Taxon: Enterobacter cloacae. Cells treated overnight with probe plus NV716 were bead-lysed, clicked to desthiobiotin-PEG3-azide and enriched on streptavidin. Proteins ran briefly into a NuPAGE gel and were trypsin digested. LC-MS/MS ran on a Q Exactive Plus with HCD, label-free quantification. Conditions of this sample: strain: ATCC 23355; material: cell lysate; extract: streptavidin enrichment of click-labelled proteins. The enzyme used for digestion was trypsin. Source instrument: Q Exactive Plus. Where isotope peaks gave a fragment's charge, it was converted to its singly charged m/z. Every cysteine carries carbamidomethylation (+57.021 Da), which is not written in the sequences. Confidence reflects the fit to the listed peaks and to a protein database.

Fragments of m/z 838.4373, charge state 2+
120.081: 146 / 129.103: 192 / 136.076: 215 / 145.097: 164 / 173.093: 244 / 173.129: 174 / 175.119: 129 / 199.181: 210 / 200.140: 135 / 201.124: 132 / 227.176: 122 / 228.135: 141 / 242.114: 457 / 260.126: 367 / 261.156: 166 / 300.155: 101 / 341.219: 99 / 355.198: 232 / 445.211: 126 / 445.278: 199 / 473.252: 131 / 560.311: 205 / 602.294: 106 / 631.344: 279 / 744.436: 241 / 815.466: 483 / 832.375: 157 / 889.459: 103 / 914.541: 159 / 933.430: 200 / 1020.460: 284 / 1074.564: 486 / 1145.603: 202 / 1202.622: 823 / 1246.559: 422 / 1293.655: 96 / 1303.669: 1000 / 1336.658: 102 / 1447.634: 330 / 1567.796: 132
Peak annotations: 261.16 (y2 +NK), 445.28 (y4 +AL), 560.31 (y5 +D), 631.34 (y6 +A), 744.44 (y7 +L), 815.47 (y8 +A), 914.54 (y9 +V), 1074.56 (y10 +C), 1145.60 (y11 +A), 1202.62 (y12 +G), 1303.67 (y13 +T), 173.09 (b2 +TA), 260.13 (b3 +S), 129.10 (y1-H2O), 242.11 (b3-H2O), 355.20 (b4-H2O), 145.10 (a2), 173.13 (int SI-CO), 200.14 (int LN-CO), 201.12 (int SI), 228.14 (int LN), 300.16 (int LAD)
Leading candidate: TASITGACVALADALNK
Conf.: firm
Alternatives: none
Modified residues: only the fixed ones
Calculated monoisotopic mass: 1674.8611 Da
Error: -0.6 ppm
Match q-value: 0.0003
Protein's organism: Enterobacter cloacae
Order taken from the database: T1-A2, A14-L15, N16-K17